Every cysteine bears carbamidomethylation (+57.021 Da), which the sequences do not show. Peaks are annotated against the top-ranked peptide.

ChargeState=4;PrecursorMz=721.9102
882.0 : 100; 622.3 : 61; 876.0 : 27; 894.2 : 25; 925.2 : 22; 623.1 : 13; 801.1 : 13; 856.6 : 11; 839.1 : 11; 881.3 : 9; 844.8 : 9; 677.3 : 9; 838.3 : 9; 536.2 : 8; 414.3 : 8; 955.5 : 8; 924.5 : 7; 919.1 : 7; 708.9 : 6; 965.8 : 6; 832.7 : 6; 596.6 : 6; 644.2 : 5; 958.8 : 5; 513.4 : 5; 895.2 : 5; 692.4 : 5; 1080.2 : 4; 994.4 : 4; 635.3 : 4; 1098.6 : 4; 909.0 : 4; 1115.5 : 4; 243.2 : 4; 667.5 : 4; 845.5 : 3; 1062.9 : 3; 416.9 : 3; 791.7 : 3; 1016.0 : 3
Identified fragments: 414.3 (y4), 513.4 (y5 +V), 856.6 (y8 +ETL), 955.5 (y9 +V), 667.5 (y12^2+ +HQI), 894.2 (y16^2+), 596.6 (y16^3+), 994.4 (y18^2+ +SL), 1062.9 (y19^2+ +H), 801.1 (y21^3+ +YL), 882.0 (y23^3+ +EI), 1098.6 (b9), 909.0 (b15^2+), 965.8 (b16^2+ +I), 677.3 (b17^3+ +V)
Proposed peptide: IEEIYLHSLPVKEHQIVETLVPGLK (99%)
Mods: none | Theoretical neutral mass: 2883.6110 Da | Error: +0.2 ppm | Intensity explained: 46% | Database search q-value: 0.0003 | Observed mass: 2883.612 Da

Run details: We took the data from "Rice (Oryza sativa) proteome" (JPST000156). The origin of the sample is Oryza sativa. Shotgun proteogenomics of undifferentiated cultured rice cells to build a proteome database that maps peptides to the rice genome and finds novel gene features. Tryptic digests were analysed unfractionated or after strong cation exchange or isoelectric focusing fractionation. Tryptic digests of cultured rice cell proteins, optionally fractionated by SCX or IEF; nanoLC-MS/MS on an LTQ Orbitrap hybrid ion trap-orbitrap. Experimental condition: material: undifferentiated cultured cells; extract: tryptic digest. Protease used: trypsin. The experiment used LTQ Orbitrap as its mass spectrometer. Expect fragment mass errors of up to 0.5 m/z.